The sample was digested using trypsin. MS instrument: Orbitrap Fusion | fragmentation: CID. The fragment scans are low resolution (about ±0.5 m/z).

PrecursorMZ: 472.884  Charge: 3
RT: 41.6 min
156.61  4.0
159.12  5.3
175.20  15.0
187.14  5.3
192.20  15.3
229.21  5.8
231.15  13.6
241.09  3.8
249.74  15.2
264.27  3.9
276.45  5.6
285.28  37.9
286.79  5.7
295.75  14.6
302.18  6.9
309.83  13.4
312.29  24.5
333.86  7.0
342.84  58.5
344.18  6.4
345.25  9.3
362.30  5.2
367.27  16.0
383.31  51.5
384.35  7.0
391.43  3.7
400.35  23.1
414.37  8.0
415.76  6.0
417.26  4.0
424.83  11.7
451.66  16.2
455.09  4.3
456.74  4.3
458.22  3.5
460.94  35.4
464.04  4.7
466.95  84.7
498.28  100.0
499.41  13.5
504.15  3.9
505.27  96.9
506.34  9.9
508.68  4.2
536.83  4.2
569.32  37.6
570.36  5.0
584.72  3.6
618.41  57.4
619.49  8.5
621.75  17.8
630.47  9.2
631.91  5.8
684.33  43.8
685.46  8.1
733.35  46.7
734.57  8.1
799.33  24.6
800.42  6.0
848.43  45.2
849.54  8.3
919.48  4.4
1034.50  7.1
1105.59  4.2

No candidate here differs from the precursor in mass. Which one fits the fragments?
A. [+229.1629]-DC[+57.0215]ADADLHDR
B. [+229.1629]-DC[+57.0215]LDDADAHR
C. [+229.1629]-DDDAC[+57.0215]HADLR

Answer: B ([+229.1629]-DC[+57.0215]LDDADAHR). Tally of matched b and y ions: 6 for A, 24 for B and 4 for C.

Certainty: confident, 99%
Annotation:
m/z 175.20: y1+
m/z 312.29: y2+
m/z 156.61: y2++
m/z 383.31: y3+
m/z 192.20: y3++
m/z 498.28: y4+
m/z 249.74: y4++
m/z 569.32: y5+
m/z 285.28: y5++
m/z 684.33: y6+
m/z 342.84: y6++
m/z 799.33: y7+
m/z 400.35: y7++
m/z 456.74: y8++
m/z 536.83: y9++
m/z 345.25: b1+
m/z 505.27: b2+
m/z 618.41: b3+
m/z 309.83: b3++
m/z 733.35: b4+
m/z 367.27: b4++
m/z 848.43: b5+
m/z 424.83: b5++
m/z 919.48: b6+
m/z 1034.50: b7+
m/z 1105.59: b8+
m/z 621.75: b9++
m/z 415.76: b5-H2O++
m/z 466.95: p-H2O+++
m/z 384.35: y3+ iso1
m/z 499.41: y4+ iso1
m/z 506.34: b2+ iso1
m/z 570.36: y5+ iso1
m/z 619.49: b3+ iso1
m/z 685.46: y6+ iso1
m/z 800.42: y7+ iso1
m/z 849.54: b5+ iso1